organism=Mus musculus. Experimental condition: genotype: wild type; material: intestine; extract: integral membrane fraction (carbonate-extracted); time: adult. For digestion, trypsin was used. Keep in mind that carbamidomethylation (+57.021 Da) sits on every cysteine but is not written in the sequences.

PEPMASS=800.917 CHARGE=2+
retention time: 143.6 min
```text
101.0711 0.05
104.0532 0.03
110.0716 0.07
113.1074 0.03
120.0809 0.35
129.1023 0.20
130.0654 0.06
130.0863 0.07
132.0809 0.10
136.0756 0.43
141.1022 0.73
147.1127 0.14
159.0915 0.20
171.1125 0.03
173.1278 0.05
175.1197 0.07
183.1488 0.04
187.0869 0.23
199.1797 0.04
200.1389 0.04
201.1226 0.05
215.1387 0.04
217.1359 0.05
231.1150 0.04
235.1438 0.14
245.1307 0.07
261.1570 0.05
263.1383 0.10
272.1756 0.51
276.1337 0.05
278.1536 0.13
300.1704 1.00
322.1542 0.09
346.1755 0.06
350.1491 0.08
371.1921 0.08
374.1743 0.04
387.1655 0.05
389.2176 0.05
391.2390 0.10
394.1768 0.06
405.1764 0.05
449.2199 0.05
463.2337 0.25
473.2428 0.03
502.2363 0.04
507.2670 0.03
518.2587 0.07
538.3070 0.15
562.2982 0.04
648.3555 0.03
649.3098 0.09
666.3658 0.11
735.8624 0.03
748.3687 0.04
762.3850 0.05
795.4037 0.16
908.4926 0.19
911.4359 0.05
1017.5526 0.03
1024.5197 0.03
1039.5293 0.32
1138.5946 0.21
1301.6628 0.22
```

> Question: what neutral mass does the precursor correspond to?
M = (m/z − 1.00728) × 2 = 1599.819 Da.

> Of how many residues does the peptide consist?
Its length is 12 residues.

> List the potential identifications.
LWYVMLEQFLMK [very high, 99%]

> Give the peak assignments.
147.1127 y1, 278.1536 y2, 391.2390 y3, 538.3070 y4, 666.3658 y5, 795.4037 y6, 908.4926 y7, 1039.5293 y8, 1138.5946 y9, 1301.6628 y10, 300.1704 b2, 463.2337 b3, 562.2982 b4, 129.1023 y1-H2O, 130.0863 y1-NH3, 735.8624 y11-NH3²⁺, 272.1756 a2, 217.1359 int. ML-CO, 231.1150 int. VM, 235.1438 int. YV-CO, 245.1307 int. ML, 263.1383 int. YV, 276.1337 int. QF, 322.1542 int. WY-CO, 350.1491 int. WY, 371.1921 int. LEQ, 374.1743 int. MLE, 387.1655 int. EQF-H2O, 389.2176 int. QFL, 394.1768 int. YVM, 405.1764 int. EQF, 449.2199 int. WYV, 473.2428 int. VMLE, 502.2363 int. MLEQ, 507.2670 int. YVML, 518.2587 int. LEQF, 101.0711 imm(Q), 104.0532 imm(M), 120.0809 imm(F), 136.0756 imm(Y), 159.0915 imm(W)